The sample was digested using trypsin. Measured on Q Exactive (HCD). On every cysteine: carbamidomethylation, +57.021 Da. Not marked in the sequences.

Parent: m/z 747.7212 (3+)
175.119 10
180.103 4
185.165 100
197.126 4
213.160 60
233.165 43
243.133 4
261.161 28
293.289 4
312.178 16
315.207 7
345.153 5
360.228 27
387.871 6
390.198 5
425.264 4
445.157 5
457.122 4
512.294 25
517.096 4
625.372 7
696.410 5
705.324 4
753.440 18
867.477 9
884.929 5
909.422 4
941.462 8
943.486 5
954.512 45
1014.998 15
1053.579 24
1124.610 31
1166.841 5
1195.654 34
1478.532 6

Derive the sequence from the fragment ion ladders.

Neutral mass 2240.142 Da (precursor m/z 747.7212, 3+).

y ions, from the C-terminus, starting at water plus a proton (19.018):
y1 175.119: +156.101 = R
y2 312.178: +137.059 = H
y3 425.264: +113.086 = L/I
y4 512.294: +87.030 = S
y5 625.372: +113.078 = L/I
y6 696.410: +71.038 = A
y7 753.440: +57.030 = G
y8 867.477: +114.037 = N
y9 954.512: +87.035 = S
y10 1053.579: +99.067 = V
y11 1124.610: +71.031 = A
y12 1195.654: +71.044 = A
What remains between the final y ion and the whole peptide (MH+)? 1045.50 = an open gap

b series, read from the N-terminus, starting from a proton (1.007):
b2 213.160: +212.153 = a gap that fits L/I + V (order open)
b3 360.228: +147.068 = F

Across the two ladders, b 360.228 to the complement of y 1195.654: 686.27 = an open gap

Reading, N- to C-terminus: (212.153 Da)F(686.27 Da)AAVSNGALSLHR (unresolved stretches are given as masses). I and L are not distinguished.

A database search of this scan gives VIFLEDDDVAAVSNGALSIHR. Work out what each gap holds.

- VI: calculated 212.152, observed 212.153
- LEDDDV: calculated 686.276, observed 686.27
Calculated mass 2240.144 Da; observed 2240.142 Da.

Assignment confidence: 99%
Peak labels: 175.119 y1 | 185.165 a2 | 213.160 b2 | 233.165 int. IF-CO | 243.133 int. LE | 261.161 int. IF | 312.178 y2 | 360.228 b3 | 425.264 y3 | 445.157 int. DDDV | 512.294 y4 | 625.372 y5 | 696.410 y6 | 753.440 y7 | 867.477 y8 | 884.929 y17++ | 941.462 y18++ | 954.512 y9 | 1014.998 y19++ | 1053.579 y10 | 1124.610 y11 | 1195.654 y12